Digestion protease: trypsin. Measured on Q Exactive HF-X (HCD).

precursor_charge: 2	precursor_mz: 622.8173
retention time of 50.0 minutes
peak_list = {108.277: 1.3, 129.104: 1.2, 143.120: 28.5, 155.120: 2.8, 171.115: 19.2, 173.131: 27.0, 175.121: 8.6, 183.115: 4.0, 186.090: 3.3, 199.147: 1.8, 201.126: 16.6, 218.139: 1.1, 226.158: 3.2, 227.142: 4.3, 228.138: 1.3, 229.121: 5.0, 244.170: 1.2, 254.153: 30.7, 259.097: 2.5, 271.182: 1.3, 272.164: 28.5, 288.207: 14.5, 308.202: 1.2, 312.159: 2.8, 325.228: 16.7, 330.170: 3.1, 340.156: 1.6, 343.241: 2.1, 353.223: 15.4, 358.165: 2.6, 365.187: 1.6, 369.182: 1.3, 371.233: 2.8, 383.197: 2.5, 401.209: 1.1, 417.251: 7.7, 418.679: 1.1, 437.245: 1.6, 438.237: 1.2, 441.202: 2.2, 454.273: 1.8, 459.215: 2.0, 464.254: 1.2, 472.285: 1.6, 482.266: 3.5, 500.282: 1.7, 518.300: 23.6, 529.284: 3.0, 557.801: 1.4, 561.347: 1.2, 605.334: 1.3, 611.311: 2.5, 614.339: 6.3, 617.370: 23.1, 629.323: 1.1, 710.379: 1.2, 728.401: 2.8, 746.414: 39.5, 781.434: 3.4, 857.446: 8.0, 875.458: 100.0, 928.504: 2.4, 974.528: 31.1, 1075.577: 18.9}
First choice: ANMFGYATTLR
P(correct): 0.65
Other contenders: something unlisted (prob. 0.35)
Neutral mass: 1243.620 Da
Fragment annotation:
| m/z | ion |
|---|---|
| 175.121 | y1 |
| 288.207 | y2 |
| 561.347 | y5 |
| 781.434 | y7 |
| 928.504 | y8 |
| 186.090 | b2 |
| 271.182 | y2-NH3 |